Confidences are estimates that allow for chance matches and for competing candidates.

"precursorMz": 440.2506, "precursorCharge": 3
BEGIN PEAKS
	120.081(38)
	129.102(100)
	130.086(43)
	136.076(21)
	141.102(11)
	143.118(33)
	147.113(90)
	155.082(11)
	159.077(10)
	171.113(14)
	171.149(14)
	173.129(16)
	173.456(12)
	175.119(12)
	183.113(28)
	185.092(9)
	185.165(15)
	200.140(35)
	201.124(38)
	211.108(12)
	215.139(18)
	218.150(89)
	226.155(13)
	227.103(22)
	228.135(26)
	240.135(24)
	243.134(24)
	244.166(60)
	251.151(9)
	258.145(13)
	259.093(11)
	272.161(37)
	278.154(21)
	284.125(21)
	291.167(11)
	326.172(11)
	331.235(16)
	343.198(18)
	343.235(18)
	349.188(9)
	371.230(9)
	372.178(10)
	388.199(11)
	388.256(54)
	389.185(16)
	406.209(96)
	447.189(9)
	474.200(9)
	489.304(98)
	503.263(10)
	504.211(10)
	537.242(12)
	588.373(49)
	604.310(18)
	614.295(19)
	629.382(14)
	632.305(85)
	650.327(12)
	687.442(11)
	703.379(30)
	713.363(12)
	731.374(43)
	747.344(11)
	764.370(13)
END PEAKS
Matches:
* KGYGPEVVTGIAK (confidence 0.50)
* KGYGPEVVTGLAK (confidence 0.50)
The I/L forms fit the peaks equally well.
Neutral mass: 1317.730 Da
Peak assignments, assuming the first: 129.102 = y1-H2O; 130.086 = y1-NH3; 136.076 = immonium Y; 143.118 = int(GI-CO); 147.113 = y1; 155.082 = int(GP); 159.077 = int(TG); 171.113 = int(GI); 200.140 = y2-H2O; 201.124 = y2-NH3; 218.150 = y2; 227.103 = int(PE); 240.135 = int(VTG-H2O); 258.145 = int(VTG); 272.161 = int(TGI); 284.125 = int(GPE); 326.172 = int(PEV); 331.235 = y3; 343.198 = int(TGIA); 349.188 = b3; 371.230 = y4-NH3; 388.199 = b4-H2O; 388.256 = y4; 389.185 = b4-NH3; 406.209 = b4; 447.189 = int(YGPE); 489.304 = y5; 503.263 = b5; 588.373 = y6; 604.310 = a6; 614.295 = b6-H2O; 632.305 = b6; 687.442 = y7; 703.379 = a7; 713.363 = b7-H2O; 731.374 = b7

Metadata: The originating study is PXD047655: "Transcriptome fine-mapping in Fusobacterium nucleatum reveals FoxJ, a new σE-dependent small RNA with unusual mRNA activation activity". Sampled organism(s): Fusobacterium nucleatum subsp. nucleatum ATCC 23726. The sample: strain: ATCC 23726; material: cells; genome: NZ_CP028109.1. The sample was digested using trypsin. Instrument: Orbitrap Fusion; fragmentation: HCD.